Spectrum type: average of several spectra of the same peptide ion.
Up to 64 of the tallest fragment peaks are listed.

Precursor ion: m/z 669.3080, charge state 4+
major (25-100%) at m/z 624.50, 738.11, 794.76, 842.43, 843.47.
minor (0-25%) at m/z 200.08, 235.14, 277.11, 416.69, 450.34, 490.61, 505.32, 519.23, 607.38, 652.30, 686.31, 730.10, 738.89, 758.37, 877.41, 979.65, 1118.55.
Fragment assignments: 416.69 y12+++, 450.34 y4, 490.61 y9++, 624.50 y12++, 738.11 y14++, 758.37 y20+++, 794.76 y15++, 842.43 y8, 843.47 y8 M+1, 979.65 y9
Ranked matches: {"GTENEDFM[+15.9949]FLNLGPNHPSAHGAFR": "90%"}
Mods: oxidation on M8
Formula: C117H168N34O37S
Monoisotopic mass: 2673.2030 Da
Backbone bonds with an ion: 7 of 23
Protein: NADH-quinone oxidoreductase subunit C/D (nuoC, P33599)
Protein's organism: Escherichia coli
Stretches of unproven order: G1-N4, E5-F9, N11-L12, G13-N15, P17-H20, G21-R24

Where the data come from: Source organism: Escherichia coli. Peptides were fragmented with HCD. Fragment tolerance: 0.5 m/z.